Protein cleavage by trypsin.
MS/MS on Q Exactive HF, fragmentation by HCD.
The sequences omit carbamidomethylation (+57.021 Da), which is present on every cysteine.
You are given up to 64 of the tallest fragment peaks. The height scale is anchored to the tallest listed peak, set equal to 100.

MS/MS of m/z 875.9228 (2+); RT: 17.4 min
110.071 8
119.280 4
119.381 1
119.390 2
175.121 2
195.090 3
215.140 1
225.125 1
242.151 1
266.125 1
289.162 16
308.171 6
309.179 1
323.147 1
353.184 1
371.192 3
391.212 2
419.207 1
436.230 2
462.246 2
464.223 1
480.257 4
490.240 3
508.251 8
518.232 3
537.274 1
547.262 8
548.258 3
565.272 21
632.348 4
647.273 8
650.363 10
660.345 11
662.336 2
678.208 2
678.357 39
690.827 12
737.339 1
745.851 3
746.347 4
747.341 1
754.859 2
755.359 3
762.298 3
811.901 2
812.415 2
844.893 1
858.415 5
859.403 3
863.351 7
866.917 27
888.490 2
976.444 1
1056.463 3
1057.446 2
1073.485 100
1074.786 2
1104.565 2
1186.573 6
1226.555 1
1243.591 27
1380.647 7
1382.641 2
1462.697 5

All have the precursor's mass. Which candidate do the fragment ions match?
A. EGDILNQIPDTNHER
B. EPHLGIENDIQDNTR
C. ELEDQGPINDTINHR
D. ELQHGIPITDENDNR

(D)
b and y ions matched in the spectrum: 1 for A, 1 for B, 2 for C and 20 for D.

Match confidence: high
Annotation:
immonium H	110.071
y1	175.121
int. HG	195.090
a2	215.140
b2-H2O	225.125
int. LQ	242.151
int. QH	266.125
y2	289.162
int. HGI	308.171
int. QHG	323.147
b3-H2O	353.184
b3	371.192
int. LQHG	436.230
a4	480.257
b4-H2O	490.240
b4	508.251
y4	518.232
a5	537.274
b5-H2O	547.262
b5	565.272
y5	647.273
a6	650.363
b6-H2O	660.345
b6	678.357
y12^2	690.827
y13-H2O^2	745.851
y13-NH3^2	746.347
y13^2	754.859
y13^2 13C	755.359
y6	762.298
y7	863.351
precursor-H2O^2	866.917
b8	888.490
y8	976.444
y9-NH3	1056.463
y9	1073.485
b10	1104.565
y10	1186.573
y11-NH3	1226.555
y11	1243.591
y12	1380.647
b13	1462.697